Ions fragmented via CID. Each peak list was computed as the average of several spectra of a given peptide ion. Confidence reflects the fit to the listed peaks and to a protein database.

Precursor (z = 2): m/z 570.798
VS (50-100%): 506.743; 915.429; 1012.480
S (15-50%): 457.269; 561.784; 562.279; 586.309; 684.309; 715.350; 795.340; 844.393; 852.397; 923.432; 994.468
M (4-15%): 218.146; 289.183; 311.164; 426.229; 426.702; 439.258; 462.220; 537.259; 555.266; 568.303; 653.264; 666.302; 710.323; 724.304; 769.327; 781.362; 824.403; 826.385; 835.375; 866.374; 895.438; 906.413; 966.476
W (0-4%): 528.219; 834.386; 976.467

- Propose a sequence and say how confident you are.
  KPAEEEPAAAK
Assignment confidence: 99%
Lower-ranked matches: none found

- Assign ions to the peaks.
  218.146 is y2 +AK; 289.183 is y3 +A; 457.269 is y5 +PA; 586.309 is y6 +E; 715.350 is y7 +E; 844.393 is y8 +E; 915.429 is y9 +A; 1012.480 is y10 +P; 506.743 is y10^2; 426.229 is b4; 555.266 is b5 +E; 684.309 is b6 +E; 781.362 is b7 +P; 852.397 is b8 +A; 426.702 is b8^2; 923.432 is b9 +A; 462.220 is b9^2; 994.468 is b10 +A; 568.303 is y6-18; 826.385 is y8-18; 537.259 is b5-18; 666.302 is b6-18; 834.386 is b8-18; 835.375 is b8-17; 906.413 is b9-17; 976.467 is b10-18; 824.403 is a8; 895.438 is a9; 966.476 is a10; 561.784 is parent-18^2; 562.279 is parent-17^2; 311.164 is internal PAAA; 653.264 is internal PAEEEP

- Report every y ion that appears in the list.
  y2, y3, y5, y6, y7, y8, y9 and y10.

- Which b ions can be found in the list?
  b4, b5, b6, b7, b8, b9 and b10.

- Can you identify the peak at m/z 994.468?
  For m/z 994.468, the assignment is b10: the first 10 residues (KPAEEEPAAA), charge 1+.